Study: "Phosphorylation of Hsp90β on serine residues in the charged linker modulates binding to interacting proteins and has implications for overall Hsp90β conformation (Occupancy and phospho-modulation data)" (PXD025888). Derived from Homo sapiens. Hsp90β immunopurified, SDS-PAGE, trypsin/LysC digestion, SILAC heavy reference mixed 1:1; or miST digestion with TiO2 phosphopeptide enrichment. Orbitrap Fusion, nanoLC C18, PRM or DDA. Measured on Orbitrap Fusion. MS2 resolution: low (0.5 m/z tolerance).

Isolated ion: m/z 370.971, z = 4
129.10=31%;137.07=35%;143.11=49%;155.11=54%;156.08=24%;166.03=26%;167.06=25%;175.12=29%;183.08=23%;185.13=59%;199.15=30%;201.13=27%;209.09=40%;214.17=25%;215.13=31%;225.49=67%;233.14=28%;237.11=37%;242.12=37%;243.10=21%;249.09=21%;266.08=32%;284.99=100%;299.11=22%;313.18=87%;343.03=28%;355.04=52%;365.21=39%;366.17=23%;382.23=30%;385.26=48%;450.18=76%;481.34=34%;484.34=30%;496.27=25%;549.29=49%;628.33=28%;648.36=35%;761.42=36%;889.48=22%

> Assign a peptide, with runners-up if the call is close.
LLEVHQLVVHAGR(+10) (confidence 0.99)

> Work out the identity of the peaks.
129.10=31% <?>;137.07=35% <?>;143.11=49% <?>;155.11=54% <?>;156.08=24% <?>;166.03=26% <?>;167.06=25% <?>;175.12=29% <?>;183.08=23% <?>;185.13=59% <y1+>;199.15=30% <a2+>;201.13=27% <?>;209.09=40% <?>;214.17=25% <?>;215.13=31% <?>;225.49=67% <?>;233.14=28% <?>;237.11=37% <?>;242.12=37% <y2+>;243.10=21% <?>;249.09=21% <?>;266.08=32% <?>;284.99=100% <?>;299.11=22% <?>;313.18=87% <y3+>;343.03=28% <y9+++>;355.04=52% <?>;365.21=39% <?>;366.17=23% <?>;382.23=30% <?>;385.26=48% <?>;450.18=76% <y4+>;481.34=34% <?>;484.34=30% <?>;496.27=25% <?>;549.29=49% <y5+>;628.33=28% <y11++>;648.36=35% <y6+>;761.42=36% <y7+>;889.48=22% <y8+>

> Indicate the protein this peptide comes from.
Zinc finger protein 574 (ZNF574, Q6ZN55), residues 621 to 633.

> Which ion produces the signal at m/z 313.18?
The peak at m/z 313.18 is assigned to y3+, which represents the last 3 residues (AGR), charge 1+.

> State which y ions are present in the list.
y1, y2, y3, y4, y5, y6, y7, y8, y9 and y11.